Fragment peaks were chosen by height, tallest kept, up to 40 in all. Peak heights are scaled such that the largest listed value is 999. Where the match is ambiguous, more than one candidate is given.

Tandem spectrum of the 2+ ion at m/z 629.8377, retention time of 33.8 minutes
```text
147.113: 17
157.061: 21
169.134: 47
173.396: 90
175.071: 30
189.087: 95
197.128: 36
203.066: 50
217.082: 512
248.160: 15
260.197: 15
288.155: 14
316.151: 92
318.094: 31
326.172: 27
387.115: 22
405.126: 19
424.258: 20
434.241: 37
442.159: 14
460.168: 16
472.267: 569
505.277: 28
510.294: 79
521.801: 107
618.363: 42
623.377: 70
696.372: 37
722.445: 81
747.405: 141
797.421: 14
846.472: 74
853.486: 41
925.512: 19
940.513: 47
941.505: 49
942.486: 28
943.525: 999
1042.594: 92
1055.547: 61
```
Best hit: SEVPVELAWTK
Probability correct: 0.99
Lower-ranked matches: none
Modifications: none
Molecular formula: C58H91N13O18
Matched intensity: 79%
Backbone bonds with an ion: 9 of 10
From protein: Ribonuclease D (rnd, A0A0D8FRB8)
Observed mass: 1257.661 Da
Peak annotations: 147.113 y1 | 169.134 internal VP-28 | 189.087 a2 | 197.128 internal VP | 217.082 b2 | 248.160 y2 | 288.155 a3 | 316.151 b3 | 326.172 internal EVP | 434.241 y3 | 472.267 y8^2 | 505.277 y4 | 521.801 y9^2 | 618.363 y5 | 696.372 internal PVELAW | 747.405 y6 | 846.472 y7 | 925.512 y8-18 | 943.525 y8 | 1042.594 y9
Likely co-fragmented peptide: SDDSMVISYLK (2+, m/z 629.31): 203.066 b2 | 260.197 y2 | 318.094 b3 | 405.126 b4 | 510.294 y4 | 623.377 y5 | 722.445 y6 | 853.486 y7 | 940.513 y8 | 1055.547 y9

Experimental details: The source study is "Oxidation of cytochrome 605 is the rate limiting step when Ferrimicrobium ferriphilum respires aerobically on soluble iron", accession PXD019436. Organism(s): Ferrimicrobium acidiphilum DSM 19497. Recorded for this sample: run type: fraction series; strain: DSM 19497; material: cells; fraction: basic reverse phase fraction 08. Enzyme used for proteolysis: trypsin. The instrument was Orbitrap Fusion, and the fragmentation method was HCD.